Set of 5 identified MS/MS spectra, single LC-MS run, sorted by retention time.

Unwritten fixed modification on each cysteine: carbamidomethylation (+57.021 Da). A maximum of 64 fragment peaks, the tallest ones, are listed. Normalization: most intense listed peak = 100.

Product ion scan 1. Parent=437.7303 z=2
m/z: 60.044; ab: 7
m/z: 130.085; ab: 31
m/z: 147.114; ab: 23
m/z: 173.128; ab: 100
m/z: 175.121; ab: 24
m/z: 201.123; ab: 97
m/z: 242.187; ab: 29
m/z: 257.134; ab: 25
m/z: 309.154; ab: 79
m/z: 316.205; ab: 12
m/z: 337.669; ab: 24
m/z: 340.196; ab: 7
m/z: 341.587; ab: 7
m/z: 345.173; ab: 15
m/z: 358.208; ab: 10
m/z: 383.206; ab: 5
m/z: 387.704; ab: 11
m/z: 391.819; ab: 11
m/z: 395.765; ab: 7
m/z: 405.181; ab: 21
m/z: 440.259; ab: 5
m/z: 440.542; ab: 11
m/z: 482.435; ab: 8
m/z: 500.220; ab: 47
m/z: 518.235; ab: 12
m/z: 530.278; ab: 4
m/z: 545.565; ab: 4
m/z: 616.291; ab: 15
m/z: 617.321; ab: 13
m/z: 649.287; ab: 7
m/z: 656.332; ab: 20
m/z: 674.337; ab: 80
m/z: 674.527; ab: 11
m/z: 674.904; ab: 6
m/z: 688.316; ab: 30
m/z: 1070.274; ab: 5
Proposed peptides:
1) TVGSFAHR (0.90)
What each peak is: 60.044 is imm(S); 173.128 is a2; 175.121 is y1; 201.123 is b2; 257.134 is y4-NH3²⁺; 337.669 is y6²⁺; 345.173 is b4; 530.278 is y4; 617.321 is y5; 656.332 is y6-H2O; 674.337 is y6

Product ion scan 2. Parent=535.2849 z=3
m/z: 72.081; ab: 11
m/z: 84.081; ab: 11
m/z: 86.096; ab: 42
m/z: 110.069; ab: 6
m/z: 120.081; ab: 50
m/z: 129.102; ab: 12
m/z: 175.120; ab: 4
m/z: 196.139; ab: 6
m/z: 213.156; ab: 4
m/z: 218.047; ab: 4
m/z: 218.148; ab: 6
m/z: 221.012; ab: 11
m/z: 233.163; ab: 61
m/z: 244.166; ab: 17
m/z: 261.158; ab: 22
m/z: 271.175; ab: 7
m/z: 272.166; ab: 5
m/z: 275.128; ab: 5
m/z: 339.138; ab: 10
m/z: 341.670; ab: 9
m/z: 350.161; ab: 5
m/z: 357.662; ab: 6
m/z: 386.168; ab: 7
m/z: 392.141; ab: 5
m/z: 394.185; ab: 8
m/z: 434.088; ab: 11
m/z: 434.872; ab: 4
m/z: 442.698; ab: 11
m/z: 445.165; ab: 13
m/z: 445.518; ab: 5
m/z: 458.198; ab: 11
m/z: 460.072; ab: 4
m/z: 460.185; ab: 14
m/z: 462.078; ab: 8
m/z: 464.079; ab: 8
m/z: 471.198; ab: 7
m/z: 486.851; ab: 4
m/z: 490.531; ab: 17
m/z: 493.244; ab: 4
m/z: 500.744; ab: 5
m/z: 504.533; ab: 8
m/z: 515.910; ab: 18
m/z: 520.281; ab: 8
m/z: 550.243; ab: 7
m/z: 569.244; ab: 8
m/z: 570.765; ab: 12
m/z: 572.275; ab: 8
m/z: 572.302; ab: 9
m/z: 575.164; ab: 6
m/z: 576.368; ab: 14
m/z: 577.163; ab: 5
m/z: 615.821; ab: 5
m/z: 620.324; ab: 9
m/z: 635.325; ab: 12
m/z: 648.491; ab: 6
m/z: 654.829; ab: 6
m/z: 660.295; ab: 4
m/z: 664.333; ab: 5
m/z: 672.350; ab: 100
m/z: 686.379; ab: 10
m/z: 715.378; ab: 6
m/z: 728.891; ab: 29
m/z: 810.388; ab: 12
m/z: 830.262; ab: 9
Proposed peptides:
1) FLGGSHDNSISLTKK (0.90)
What each peak is: 84.081 is imm(K-NH3); 86.096 is imm(L/I); 110.069 is imm(H); 120.081 is imm(F); 129.102 is y1-H2O; 233.163 is a2; 261.158 is b2; 339.138 is internal-GGSH; 357.662 is b7²⁺; 458.198 is b9²⁺; 576.368 is y5; 635.325 is y12-NH3²⁺; 672.350 is y13²⁺; 728.891 is y14²⁺

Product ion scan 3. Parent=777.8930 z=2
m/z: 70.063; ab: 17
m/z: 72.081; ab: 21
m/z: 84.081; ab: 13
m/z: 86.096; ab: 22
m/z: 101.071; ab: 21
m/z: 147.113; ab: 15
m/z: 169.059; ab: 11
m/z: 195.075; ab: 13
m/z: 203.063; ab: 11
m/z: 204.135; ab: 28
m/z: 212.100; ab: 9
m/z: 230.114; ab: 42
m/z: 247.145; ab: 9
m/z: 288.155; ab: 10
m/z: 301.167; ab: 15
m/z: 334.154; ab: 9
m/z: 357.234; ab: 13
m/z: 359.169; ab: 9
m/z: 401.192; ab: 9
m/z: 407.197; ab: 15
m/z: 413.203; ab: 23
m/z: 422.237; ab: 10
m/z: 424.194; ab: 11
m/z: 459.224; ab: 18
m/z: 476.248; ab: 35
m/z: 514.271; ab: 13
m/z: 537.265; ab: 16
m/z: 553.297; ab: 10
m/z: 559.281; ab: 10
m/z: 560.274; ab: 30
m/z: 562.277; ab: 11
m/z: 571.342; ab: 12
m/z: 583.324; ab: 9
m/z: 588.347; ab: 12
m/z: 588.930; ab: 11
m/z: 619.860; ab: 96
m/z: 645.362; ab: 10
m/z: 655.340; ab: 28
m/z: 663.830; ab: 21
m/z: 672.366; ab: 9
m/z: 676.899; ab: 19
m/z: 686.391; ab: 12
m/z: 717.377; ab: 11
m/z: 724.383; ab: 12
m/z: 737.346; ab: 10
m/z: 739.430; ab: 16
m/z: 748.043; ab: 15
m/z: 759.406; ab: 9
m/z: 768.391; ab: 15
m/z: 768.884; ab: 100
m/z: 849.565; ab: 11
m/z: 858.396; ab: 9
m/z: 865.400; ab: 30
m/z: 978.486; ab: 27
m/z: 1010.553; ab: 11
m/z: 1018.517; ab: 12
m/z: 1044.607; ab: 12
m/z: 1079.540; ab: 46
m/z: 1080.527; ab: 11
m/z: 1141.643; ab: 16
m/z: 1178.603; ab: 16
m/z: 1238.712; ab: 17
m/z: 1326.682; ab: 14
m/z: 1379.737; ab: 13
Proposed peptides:
1) QTFVTLQEADFAGK (0.99)
What each peak is: 72.081 is imm(V); 84.081 is imm(K-NH3); 86.096 is imm(L/I); 101.071 is a1; 147.113 is y1; 204.135 is y2; 212.100 is b2-H2O; 230.114 is b2; 247.145 is internal-FV; 359.169 is b3-H2O; 422.237 is y4; 424.194 is y8-H2O²⁺; 459.224 is b4-NH3; 476.248 is b4; 537.265 is y5; 559.281 is b5-H2O; 560.274 is b5-NH3; 672.366 is b6-H2O; 737.346 is y7; 768.884 is precursor-H2O²⁺; 865.400 is y8; 978.486 is y9; 1018.517 is b9; 1079.540 is y10; 1178.603 is y11

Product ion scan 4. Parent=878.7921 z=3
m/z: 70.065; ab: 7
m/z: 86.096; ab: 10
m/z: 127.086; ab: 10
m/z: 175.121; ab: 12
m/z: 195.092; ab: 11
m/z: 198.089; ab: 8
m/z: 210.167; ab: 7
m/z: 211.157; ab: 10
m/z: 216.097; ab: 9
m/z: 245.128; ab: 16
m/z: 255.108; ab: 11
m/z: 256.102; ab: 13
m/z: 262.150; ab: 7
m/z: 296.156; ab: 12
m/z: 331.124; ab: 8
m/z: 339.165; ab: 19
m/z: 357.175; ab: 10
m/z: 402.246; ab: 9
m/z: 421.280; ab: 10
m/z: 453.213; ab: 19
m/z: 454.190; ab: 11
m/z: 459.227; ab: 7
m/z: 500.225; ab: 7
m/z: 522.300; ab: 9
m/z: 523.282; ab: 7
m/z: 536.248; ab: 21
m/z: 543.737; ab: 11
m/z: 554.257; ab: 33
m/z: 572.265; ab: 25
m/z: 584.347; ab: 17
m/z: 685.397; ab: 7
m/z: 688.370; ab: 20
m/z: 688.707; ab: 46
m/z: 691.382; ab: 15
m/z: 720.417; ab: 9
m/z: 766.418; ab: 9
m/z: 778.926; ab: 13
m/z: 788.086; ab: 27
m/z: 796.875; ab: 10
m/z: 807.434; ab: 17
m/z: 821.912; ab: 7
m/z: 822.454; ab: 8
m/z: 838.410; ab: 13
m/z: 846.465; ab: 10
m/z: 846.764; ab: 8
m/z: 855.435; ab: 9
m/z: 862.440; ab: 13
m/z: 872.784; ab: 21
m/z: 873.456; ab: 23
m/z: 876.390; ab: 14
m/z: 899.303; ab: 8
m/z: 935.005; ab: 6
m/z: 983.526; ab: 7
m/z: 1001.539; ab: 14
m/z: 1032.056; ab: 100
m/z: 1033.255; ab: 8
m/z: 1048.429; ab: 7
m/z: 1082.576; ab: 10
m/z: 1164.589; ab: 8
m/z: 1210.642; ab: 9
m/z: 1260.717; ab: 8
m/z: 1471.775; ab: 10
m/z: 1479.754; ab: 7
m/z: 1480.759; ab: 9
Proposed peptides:
1) NTGPTTPPLIYPFAPHPEELSLSR (0.90)
What each peak is: 70.065 is imm(P); 86.096 is imm(L/I); 175.121 is y1; 198.089 is b2-H2O; 216.097 is b2; 245.128 is a3; 255.108 is b3-H2O; 262.150 is y2; 357.175 is internal-TGPT; 421.280 is internal-PPLI; 453.213 is b5-H2O; 454.190 is b5-NH3; 554.257 is b6-H2O; 572.265 is b6; 584.347 is internal-PPLIY; 788.086 is y21³⁺; 821.912 is y14²⁺; 862.440 is b9-NH3; 872.784 is precursor-H2O³⁺; 935.005 is y16²⁺; 983.526 is y17²⁺; 1032.056 is y18²⁺; 1082.576 is y19²⁺; 1164.589 is y10; 1479.754 is y13; 1480.759 is y13 13C

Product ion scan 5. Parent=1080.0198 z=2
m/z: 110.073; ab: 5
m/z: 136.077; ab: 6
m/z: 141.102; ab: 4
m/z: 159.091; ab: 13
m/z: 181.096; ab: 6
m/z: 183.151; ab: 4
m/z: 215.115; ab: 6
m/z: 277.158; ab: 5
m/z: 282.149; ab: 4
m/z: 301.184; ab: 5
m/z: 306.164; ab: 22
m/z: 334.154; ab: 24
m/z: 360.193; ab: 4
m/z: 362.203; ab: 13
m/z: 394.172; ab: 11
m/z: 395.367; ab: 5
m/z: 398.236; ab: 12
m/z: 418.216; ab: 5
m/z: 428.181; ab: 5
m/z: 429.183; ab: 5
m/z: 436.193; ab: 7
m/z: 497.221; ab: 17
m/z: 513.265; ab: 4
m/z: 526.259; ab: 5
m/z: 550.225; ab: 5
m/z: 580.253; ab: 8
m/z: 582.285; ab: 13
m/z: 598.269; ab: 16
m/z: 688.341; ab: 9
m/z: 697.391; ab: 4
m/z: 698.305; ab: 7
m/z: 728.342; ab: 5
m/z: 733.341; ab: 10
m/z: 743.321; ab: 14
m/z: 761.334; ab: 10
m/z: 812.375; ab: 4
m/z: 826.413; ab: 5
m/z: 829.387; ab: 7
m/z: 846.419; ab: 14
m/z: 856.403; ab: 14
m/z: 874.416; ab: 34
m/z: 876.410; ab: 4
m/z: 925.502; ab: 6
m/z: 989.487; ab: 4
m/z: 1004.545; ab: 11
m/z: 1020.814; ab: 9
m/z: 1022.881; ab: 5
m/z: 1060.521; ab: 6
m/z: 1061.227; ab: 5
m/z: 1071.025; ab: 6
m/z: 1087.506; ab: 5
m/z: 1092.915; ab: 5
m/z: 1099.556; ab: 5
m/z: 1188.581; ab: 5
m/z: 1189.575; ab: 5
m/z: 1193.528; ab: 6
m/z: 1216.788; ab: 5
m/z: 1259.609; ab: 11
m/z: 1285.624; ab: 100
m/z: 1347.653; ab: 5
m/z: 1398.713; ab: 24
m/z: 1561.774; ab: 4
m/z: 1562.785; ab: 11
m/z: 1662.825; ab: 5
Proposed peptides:
1) WFYTYLPGAAYMLGYSQK (0.99)
What each peak is: 136.077 is imm(Y); 159.091 is imm(W); 277.158 is internal-YL; 306.164 is a2; 334.154 is b2; 362.203 is y3; 428.181 is internal-YTY; 497.221 is b3; 580.253 is b4-H2O; 582.285 is y5; 598.269 is b4; 733.341 is a5; 743.321 is b5-H2O; 761.334 is b5; 826.413 is y7; 846.419 is a6; 856.403 is b6-H2O; 874.416 is b6; 989.487 is y8; 1060.521 is y9; 1071.025 is precursor-H2O²⁺; 1188.581 is y11; 1189.575 is y11 13C; 1285.624 is y12; 1398.713 is y13; 1561.774 is y14; 1662.825 is y15

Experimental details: The protease here was trypsin. Spectra were acquired by CID fragmentation.